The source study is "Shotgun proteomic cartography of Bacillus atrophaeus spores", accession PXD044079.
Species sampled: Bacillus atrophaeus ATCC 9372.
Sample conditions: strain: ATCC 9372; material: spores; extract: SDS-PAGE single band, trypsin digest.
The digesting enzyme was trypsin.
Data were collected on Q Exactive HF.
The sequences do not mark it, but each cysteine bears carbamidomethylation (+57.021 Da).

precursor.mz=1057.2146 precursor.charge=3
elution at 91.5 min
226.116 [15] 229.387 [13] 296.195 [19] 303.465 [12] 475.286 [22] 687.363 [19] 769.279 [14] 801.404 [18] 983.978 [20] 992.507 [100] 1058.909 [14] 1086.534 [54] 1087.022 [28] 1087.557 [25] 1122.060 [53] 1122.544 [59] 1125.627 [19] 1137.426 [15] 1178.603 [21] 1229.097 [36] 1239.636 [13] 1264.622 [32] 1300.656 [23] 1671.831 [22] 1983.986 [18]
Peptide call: LTVEQAATLAGMPQSPTAYNPVKNPDKAEK, fairly confident
Error: +3.0 ppm
Backbone bonds with an ion: 9 of 29
Protein match: Peptidoglycan glycosyltransferase (Penicillin-binding proteins 1A and 1B) (BATR1942_09020, A0ABN3ZBA4)
Protein positions: 225-254
Species: Bacillus atrophaeus
Observed mass: 3168.622 Da
Fragment ions:
| m/z | ion |
|---|---|
| 226.12 | PQ internal |
| 296.20 | b3-H2O |
| 475.29 | y4 |
| 687.36 | y6 |
| 801.40 | y7 |
| 983.98 | y18-NH3^2 |
| 992.51 | y18^2 |
| 1086.53 | y20^2 |
| 1122.06 | y21^2 |
| 1125.63 | y10 |
| 1178.60 | y22^2 |
| 1264.62 | y24^2 |
| 1983.99 | y18 |